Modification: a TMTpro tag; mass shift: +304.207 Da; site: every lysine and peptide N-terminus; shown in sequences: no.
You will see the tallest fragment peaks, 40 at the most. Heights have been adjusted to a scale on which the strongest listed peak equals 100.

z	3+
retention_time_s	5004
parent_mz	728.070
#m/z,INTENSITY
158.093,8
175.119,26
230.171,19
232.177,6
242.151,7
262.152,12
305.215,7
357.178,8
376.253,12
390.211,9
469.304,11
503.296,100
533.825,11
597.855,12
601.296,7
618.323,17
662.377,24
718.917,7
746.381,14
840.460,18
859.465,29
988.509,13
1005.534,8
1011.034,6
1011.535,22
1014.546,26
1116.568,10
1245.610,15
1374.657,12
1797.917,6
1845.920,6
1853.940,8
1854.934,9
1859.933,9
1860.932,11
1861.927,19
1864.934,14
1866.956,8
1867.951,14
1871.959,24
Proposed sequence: AKEEQELQDIQSR
Confidence in the match: almost certain, 99%
Formula: C80[13C]14H158N22[15N]4O32 | Explained intensity: 64% | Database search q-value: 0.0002 | Source protein: Neuronal membrane glycoprotein M6-b (Gpm6b, P35803) | Residues: 307-319 | Taxon: Mus musculus | Neutral mass: 2181.188 Da | Residues the ladder does not order: none
Peaks accounted for: y4 (503.296), y7 (859.465), y1 (175.119), b6++ (662.377), b9++ (840.460), y5 (618.323), y10 (1245.610), y6 (746.381), y8 (988.509), y2 (262.152), b1 (376.253), y11 (1374.657), b5++ (597.855), b3++ (469.304), b4++ (533.825), y9 (1116.568), y3 (390.211), internal LQD (357.178), y1-NH3 (158.093), internal LQ (242.151), whole tag (305.215), b7++ (718.917), y5-NH3 (601.296)

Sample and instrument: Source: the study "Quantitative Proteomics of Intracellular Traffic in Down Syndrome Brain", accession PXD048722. Organism: Mus musculus. Experimental condition: strain: Ts65Dn x B6C3F1 offspring; material: cerebral cortex synaptic fraction; extract: Triton-insoluble synaptic fraction. For digestion, trypsin was used. The experiment used Orbitrap Fusion as its mass spectrometer.